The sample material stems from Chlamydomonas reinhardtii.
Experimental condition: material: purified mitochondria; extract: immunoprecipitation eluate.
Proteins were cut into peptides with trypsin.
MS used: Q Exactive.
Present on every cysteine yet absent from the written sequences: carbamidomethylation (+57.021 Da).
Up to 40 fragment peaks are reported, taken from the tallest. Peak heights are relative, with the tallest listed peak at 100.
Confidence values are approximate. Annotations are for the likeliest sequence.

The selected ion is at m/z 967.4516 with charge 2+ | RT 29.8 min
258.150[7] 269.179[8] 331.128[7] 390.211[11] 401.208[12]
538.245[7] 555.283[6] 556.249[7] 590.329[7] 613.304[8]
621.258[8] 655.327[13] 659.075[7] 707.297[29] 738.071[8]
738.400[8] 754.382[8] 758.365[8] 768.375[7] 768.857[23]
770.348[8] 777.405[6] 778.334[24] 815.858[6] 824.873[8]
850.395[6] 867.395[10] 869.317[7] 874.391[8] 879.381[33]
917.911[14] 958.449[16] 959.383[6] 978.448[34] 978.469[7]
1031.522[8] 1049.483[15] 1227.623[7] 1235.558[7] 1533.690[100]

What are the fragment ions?
* 1533.69 = y16
* 978.45 = y10
* 879.38 = y9
* 707.30 = y7
* 778.33 = y8
* 958.45 = prec-H2O^2
* 1049.48 = y11
* 917.91 = y19^2
* 401.21 = b4
* 390.21 = y4
* 867.40 = b9-H2O
* 874.39 = y18^2
* 824.87 = y17^2
* 331.13 = internal DGSA
* 1227.62 = b13
* 556.25 = internal PGGSWA
* 1235.56 = y12
* 815.86 = y17-H2O^2
* 555.28 = b6

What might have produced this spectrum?
VSVDPGGSWAVTASDDGSAR
Confidence: very strong, 99%